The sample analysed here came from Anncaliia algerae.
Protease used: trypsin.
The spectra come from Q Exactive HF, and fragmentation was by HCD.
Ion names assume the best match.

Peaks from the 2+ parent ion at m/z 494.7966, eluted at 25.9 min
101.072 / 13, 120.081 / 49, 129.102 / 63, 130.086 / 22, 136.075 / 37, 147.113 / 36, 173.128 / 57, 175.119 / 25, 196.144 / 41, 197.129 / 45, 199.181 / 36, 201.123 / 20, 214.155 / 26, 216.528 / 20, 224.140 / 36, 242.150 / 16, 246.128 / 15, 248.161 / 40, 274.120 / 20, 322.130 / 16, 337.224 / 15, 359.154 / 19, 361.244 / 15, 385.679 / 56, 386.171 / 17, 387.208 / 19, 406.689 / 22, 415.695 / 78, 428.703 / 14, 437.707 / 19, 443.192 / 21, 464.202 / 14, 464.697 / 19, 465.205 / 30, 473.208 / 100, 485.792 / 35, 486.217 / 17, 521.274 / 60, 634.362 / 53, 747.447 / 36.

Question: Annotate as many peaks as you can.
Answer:
147.113,y1
248.161,y2
361.244,y3
521.274,y4
634.362,y5
747.447,y6
242.150,b2
129.102,y1-H2O
130.086,y1-NH3
224.140,b2-H2O
337.224,b3-H2O
101.072,a1
214.155,a2
485.792,precursor-H2O^2
387.208,IIC(+57.02) internal

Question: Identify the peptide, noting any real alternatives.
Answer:
* QLIIC(+57.02)ITK - 99%